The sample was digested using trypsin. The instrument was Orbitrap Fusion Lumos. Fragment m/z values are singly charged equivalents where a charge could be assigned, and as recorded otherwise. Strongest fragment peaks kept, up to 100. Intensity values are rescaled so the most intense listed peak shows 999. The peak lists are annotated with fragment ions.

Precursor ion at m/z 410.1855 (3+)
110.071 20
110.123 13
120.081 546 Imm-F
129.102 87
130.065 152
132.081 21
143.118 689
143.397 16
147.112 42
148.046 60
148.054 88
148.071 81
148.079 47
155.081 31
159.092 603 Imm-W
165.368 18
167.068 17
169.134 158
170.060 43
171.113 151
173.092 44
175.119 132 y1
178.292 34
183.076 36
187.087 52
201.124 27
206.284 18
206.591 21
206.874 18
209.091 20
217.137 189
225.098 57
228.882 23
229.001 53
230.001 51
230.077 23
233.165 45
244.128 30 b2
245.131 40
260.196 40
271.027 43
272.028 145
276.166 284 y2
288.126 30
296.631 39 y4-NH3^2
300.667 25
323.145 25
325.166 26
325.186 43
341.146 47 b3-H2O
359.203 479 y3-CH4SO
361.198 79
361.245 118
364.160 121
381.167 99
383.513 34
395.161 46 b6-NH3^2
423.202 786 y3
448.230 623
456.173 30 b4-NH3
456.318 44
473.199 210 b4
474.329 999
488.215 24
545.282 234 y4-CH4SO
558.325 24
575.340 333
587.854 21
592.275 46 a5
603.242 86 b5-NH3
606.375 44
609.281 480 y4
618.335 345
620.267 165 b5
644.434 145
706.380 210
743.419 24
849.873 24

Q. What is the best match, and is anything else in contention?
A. DKDNFWM[Oxidation]TR (0.99)

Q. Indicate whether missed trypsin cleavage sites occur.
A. The sequence shows 1: after K2.